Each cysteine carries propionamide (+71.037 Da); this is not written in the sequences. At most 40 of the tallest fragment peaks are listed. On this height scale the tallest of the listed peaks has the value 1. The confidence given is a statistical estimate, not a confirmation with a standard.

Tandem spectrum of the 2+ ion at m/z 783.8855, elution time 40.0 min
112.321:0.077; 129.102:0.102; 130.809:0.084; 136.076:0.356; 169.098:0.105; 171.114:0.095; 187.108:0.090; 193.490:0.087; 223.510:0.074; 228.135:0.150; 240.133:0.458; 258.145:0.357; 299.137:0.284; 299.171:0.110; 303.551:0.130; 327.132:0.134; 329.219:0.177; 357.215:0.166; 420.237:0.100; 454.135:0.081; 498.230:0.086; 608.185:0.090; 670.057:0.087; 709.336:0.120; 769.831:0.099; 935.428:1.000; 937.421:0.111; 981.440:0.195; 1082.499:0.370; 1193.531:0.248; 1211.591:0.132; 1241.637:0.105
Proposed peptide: VSAVQFPESSDTTAK
Est. probability: 0.99
Calculated monoisotopic mass: 1565.7573 Da
Precursor mass error: -0.6 ppm
Intensity explained: 61%
Backbone bonds with an ion: 6 of 14
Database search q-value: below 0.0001
Organism: Bos taurus
Neutral mass: 1565.756 Da
Fragment matches:
129.10 → y1-H2O
169.10 → b2-H2O
171.11 → internal AV
187.11 → b2
228.14 → internal VQ
240.13 → b3-H2O
258.15 → b3
299.17 → internal AVQ
329.22 → a4
357.22 → b4
709.34 → y7
935.43 → y9
1082.50 → y10
1193.53 → y11-NH3

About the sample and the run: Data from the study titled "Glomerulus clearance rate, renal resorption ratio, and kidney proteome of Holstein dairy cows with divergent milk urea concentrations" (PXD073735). The sample is from Bos taurus. Sample conditions: strain: German Holstein; material: kidney cortex and medulla; medium: total mixed ration, 15% crude protein. Proteolysis: trypsin. Mass spectrometer used: Q Exactive HF.